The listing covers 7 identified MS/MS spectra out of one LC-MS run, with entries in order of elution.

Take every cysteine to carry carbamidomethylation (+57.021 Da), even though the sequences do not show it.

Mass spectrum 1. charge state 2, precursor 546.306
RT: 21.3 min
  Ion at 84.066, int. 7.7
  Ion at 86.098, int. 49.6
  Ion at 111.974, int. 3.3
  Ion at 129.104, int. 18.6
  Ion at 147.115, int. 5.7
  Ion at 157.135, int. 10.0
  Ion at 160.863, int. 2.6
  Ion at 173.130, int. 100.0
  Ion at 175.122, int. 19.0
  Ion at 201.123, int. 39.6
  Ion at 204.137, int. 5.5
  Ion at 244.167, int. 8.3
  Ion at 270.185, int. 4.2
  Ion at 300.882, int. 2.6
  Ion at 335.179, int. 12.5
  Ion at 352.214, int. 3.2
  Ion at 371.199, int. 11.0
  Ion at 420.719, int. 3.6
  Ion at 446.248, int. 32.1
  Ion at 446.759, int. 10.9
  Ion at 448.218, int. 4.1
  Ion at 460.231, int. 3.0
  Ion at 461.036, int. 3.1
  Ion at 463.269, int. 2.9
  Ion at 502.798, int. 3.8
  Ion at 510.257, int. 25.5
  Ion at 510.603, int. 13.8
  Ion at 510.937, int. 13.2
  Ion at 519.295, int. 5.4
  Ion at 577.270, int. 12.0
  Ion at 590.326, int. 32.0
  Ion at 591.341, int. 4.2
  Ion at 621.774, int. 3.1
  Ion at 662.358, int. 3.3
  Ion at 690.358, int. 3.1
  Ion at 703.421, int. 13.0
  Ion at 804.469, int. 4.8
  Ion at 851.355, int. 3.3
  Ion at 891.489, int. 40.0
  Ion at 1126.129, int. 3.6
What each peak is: {"175.122": "y1", "519.295": "y4", "590.326": "y5", "703.421": "y6", "352.214": "y6²⁺", "804.469": "y7", "891.489": "y8", "446.248": "y8²⁺", "502.798": "y9²⁺", "201.123": "b2", "371.199": "b4-H2O", "173.130": "a2", "86.098": "L/I immonium"}
Call: SISTIAESKR [confident]
Mods: none
Elemental formula: C45H82N14O17
Intensity explained: 65%
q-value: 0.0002

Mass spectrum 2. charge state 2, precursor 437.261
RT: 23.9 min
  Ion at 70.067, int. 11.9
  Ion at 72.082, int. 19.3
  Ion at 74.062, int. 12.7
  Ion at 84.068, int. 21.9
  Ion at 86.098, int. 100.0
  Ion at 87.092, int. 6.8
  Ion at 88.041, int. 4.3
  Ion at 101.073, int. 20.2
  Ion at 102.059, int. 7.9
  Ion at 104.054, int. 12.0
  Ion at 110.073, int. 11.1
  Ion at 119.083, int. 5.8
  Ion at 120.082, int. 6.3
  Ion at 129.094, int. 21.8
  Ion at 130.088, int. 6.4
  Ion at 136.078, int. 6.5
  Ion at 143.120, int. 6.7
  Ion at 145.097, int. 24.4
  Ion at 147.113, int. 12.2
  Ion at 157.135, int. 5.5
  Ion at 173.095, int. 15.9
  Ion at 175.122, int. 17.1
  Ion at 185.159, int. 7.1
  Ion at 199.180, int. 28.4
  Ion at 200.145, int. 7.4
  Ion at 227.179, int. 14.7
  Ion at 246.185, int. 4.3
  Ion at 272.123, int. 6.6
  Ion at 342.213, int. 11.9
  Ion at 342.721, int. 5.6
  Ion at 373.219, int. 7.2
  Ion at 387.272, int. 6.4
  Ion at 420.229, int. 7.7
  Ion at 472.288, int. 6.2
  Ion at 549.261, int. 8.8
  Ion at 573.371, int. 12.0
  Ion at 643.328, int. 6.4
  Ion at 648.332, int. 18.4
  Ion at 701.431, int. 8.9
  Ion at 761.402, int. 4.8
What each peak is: {"175.122": "y1", "387.272": "y3", "573.371": "y5", "701.431": "y6", "173.095": "b2", "342.213": "y6-H2O²⁺", "145.097": "a2", "72.082": "V immonium", "86.098": "L/I immonium"}
Call: TAQSVLVR [fairly confident]
Mods: none
Elemental formula: C37H68N12O12
Intensity explained: 41%
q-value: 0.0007

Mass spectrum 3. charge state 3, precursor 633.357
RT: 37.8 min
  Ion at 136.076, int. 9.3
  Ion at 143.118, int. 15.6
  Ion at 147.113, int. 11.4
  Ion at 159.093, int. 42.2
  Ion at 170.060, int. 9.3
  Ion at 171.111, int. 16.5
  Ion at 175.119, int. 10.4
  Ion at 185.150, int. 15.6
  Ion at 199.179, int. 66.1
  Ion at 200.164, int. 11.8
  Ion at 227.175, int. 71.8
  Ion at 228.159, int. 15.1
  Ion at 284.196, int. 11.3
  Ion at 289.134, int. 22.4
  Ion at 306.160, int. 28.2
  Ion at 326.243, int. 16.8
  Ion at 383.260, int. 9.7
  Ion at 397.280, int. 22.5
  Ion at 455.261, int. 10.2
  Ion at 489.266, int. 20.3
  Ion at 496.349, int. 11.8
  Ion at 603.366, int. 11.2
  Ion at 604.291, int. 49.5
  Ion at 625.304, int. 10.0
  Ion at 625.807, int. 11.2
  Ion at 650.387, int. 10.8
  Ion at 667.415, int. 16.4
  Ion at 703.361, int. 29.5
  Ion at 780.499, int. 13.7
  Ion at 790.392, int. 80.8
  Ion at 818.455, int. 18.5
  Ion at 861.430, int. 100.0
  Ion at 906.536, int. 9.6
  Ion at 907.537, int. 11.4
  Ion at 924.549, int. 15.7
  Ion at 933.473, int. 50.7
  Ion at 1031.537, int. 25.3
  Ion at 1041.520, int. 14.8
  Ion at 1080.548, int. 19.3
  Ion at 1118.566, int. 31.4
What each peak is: {"147.113": "y1", "489.266": "y4", "604.291": "y5", "703.361": "y6", "790.392": "y7", "861.430": "y8", "1031.537": "y10", "1118.566": "y11", "227.175": "b2", "326.243": "b3", "397.280": "b4", "496.349": "b5", "667.415": "b7", "780.499": "b8", "924.549": "b10", "650.387": "b7-NH3", "906.536": "b10-H2O", "199.179": "a2", "143.118": "int(VA-CO)", "171.111": "int(VA)", "284.196": "int(LVA)"}
Call: ILVAVGNISGIASVDDQVK [confident]
Mods: none
Elemental formula: C83H144N22O28
Intensity explained: 66%
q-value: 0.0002

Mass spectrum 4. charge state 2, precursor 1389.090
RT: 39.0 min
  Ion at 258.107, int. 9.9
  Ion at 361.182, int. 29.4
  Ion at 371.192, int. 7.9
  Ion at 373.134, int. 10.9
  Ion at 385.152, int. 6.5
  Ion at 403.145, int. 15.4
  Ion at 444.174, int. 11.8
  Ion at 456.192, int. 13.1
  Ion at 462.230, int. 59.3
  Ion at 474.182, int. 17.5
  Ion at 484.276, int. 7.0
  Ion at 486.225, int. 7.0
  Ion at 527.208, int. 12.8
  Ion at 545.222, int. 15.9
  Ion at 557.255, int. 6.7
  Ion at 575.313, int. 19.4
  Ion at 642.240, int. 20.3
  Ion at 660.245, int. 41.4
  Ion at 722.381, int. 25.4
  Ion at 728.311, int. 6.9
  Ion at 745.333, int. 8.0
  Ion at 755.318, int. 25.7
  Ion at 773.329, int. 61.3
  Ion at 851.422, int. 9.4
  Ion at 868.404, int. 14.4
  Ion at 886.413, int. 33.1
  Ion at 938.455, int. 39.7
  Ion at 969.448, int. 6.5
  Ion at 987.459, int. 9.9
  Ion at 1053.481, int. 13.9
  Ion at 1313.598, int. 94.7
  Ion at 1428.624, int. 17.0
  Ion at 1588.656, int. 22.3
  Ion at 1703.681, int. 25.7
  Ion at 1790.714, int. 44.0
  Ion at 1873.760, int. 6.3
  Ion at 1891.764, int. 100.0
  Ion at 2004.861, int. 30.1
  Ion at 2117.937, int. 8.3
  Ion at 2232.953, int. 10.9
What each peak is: {"361.182": "y3", "462.230": "y4", "575.313": "y5", "722.381": "y6", "851.422": "y7", "938.455": "y8", "1053.481": "y9", "1313.598": "y11", "1428.624": "y12", "1588.656": "y13", "1703.681": "y14", "1790.714": "y15", "1891.764": "y16", "2004.861": "y17", "2117.937": "y18", "2232.953": "y19", "403.145": "b4", "474.182": "b5", "545.222": "b6", "660.245": "b7", "773.329": "b8", "886.413": "b9", "987.459": "b10", "1873.760": "y16-H2O", "527.208": "b6-H2O", "642.240": "b7-H2O", "755.318": "b8-H2O", "868.404": "b9-H2O", "969.448": "b10-H2O", "745.333": "a8", "258.107": "int(ADA)", "371.192": "int(AADL)", "373.134": "int(DADA)"}
Call: TDADAADLITSDCDPYDSEFITGER [confident]
Mods: only the fixed ones
Elemental formula: C115H173N29O49S
Intensity explained: 94%
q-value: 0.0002

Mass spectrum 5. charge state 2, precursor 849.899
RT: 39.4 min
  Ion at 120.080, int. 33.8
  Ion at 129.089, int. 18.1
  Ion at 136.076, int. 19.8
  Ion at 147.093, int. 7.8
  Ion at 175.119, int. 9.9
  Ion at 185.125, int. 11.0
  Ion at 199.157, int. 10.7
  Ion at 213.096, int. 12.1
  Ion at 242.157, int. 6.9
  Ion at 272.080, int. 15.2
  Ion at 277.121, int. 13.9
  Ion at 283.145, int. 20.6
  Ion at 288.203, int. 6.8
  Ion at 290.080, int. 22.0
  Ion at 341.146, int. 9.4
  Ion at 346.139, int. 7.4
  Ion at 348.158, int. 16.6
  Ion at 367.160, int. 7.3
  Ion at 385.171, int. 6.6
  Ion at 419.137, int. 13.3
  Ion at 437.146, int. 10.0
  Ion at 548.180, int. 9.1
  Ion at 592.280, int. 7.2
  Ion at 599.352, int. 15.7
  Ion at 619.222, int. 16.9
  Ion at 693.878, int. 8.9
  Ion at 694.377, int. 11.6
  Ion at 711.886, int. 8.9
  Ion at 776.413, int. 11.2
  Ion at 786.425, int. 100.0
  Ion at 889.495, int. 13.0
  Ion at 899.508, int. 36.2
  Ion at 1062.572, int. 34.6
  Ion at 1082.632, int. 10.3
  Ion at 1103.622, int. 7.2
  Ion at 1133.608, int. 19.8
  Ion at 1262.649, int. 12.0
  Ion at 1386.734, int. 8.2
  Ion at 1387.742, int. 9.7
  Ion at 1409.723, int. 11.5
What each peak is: {"175.119": "y1", "786.425": "y7", "899.508": "y8", "1062.572": "y9", "1133.608": "y10", "1262.649": "y11", "1409.723": "y12", "290.080": "b2", "437.146": "b3", "419.137": "b3-H2O", "548.180": "b4-H2O", "619.222": "b5-H2O", "120.080": "F immonium", "136.076": "Y immonium"}
Call: ECFEAYLPASVAWR [confident]
Mods: only the fixed ones
Elemental formula: C78H111N19O22S
Intensity explained: 55%
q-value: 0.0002

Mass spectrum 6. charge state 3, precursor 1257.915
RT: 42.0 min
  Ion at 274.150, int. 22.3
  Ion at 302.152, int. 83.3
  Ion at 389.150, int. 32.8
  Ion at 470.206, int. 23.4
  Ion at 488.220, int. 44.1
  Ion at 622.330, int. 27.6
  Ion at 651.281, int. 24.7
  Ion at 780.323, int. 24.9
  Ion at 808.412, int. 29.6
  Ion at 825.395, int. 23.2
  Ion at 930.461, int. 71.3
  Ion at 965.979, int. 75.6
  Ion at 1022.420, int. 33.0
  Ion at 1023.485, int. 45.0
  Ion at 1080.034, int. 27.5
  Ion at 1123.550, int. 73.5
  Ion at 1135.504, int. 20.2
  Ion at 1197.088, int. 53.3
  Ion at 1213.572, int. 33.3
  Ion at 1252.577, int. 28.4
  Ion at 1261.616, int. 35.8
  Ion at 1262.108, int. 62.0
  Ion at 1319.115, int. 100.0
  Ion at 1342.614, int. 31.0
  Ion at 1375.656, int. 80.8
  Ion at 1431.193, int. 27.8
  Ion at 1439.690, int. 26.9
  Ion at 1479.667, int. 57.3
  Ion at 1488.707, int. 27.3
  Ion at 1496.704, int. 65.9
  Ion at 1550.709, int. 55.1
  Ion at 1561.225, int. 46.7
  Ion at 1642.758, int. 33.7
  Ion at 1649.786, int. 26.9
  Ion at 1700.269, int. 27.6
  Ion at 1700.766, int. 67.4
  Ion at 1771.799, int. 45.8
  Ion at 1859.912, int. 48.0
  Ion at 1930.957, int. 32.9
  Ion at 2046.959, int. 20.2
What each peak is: {"622.330": "y5", "808.412": "y6", "1213.572": "y9", "1342.614": "y10", "1479.667": "y11", "1550.709": "y12", "1649.786": "y13", "825.395": "y13²⁺", "1859.912": "y15", "930.461": "y15²⁺", "1930.957": "y16", "965.979": "y16²⁺", "1023.485": "y17²⁺", "1080.034": "y18²⁺", "1123.550": "y19²⁺", "1197.088": "y20²⁺", "1261.616": "y21²⁺", "1319.115": "y22²⁺", "1375.656": "y23²⁺", "1439.690": "y24²⁺", "1496.704": "y25²⁺", "1561.225": "y26²⁺", "1642.758": "y27²⁺", "1700.269": "y28²⁺", "302.152": "b3", "488.220": "b5", "651.281": "b6", "780.323": "b7", "1022.420": "b9", "1135.504": "b10", "1431.193": "y24-NH3²⁺", "470.206": "b5-H2O", "389.150": "int(MAAD)", "1262.108": "y21²⁺+i", "1700.766": "y28²⁺+i"}
Call: VMAADYENQLDEFSLDAPIVAHENYQWANYVR [confident]
Mods: none
Elemental formula: C169H243N43O54S
Intensity explained: 92%
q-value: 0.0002

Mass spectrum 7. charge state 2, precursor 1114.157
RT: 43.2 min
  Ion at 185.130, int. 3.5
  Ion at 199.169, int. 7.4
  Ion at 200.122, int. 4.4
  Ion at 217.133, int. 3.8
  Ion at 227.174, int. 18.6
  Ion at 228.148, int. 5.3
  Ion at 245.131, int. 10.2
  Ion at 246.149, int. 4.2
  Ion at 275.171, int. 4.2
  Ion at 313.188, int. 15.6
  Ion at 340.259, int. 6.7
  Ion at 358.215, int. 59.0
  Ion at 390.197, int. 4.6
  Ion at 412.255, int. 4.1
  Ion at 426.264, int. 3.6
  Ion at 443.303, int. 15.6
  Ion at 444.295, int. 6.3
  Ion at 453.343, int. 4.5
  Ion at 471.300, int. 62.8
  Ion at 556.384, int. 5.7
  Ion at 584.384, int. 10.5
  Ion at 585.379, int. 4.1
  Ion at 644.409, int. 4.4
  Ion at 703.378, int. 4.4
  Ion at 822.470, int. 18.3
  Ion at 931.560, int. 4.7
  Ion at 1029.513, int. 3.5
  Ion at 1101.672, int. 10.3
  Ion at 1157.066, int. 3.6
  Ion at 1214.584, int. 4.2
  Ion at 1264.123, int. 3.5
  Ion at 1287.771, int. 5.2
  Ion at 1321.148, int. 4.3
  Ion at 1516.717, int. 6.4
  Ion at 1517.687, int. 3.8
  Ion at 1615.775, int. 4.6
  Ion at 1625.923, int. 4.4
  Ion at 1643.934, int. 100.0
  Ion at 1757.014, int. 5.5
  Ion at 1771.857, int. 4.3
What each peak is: {"444.295": "y4", "644.409": "y6", "931.560": "y9", "1101.672": "y11", "1287.771": "y13", "1643.934": "y17", "822.470": "y17²⁺", "1757.014": "y18", "227.174": "b2", "358.215": "b3", "471.300": "b4", "584.384": "b5", "1625.923": "y17-H2O", "443.303": "a4", "245.131": "int(IM)"}
Call: IIMLIPTGTSVGLTSVSLGVIR [fairly confident]
Mods: none
Elemental formula: C100H179N25O29S
Intensity explained: 73%
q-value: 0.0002
Likely co-fragmented peptide: IAQVQYLVDGLEEIGVVCQQAGGHAAFVDAGK (3+), giving b2 185.130, y3 275.171, b3 313.188, y4 390.197, b4 412.255, b6 703.378, y11 1029.513, y18 1771.857

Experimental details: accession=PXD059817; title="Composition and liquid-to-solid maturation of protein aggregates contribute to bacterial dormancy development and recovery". The material is from Escherichia coli. Cells lysed by homogenizer and sonication; aggregate pellet washed with Triton X-100/deoxycholate, solubilized in 8 M urea, reduced, alkylated, trypsin digested, C18 cleaned; nano-LC C18 reverse phase, Q Exactive HF positive mode DDA top 10. Recorded for this sample: material: cells; extract: insoluble protein aggregates (detergent-washed pellet). Proteolysis: trypsin. Data acquired on Q Exactive HF.